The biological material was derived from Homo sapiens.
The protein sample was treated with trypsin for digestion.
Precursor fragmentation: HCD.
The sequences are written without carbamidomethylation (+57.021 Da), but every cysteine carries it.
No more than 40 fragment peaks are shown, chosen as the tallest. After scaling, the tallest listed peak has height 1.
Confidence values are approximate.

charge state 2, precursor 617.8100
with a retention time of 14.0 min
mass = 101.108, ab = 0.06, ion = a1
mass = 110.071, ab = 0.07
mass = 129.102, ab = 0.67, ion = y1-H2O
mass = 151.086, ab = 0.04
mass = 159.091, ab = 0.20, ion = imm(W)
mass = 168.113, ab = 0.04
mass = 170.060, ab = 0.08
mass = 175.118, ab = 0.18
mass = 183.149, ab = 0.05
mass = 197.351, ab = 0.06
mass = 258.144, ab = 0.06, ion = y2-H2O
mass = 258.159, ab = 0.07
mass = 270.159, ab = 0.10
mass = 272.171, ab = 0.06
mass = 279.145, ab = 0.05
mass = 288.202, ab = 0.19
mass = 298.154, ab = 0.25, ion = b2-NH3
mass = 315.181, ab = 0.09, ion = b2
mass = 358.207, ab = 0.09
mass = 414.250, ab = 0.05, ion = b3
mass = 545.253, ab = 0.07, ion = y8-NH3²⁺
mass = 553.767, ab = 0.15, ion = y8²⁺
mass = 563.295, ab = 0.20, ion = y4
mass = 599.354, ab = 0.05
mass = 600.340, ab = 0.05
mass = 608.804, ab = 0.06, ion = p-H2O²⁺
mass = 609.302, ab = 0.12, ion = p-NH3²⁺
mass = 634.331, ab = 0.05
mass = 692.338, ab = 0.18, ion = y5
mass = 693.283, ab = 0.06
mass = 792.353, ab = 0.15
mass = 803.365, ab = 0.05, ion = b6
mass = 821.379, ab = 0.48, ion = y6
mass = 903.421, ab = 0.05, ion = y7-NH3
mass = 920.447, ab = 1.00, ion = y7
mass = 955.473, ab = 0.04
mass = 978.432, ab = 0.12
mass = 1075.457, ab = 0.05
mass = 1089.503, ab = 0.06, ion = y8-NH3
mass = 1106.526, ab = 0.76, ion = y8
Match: KWVEEMREK
Assignment confidence: fairly confident
Formula: C54H87N15O16S
Calculated mass: 1233.6176 Da
Intensity explained: 73%
From protein: Guanine nucleotide-binding protein-like 3-like protein (GNL3L, Q9NVN8)
Residues: 62-70
Order taken from the database: R7-K9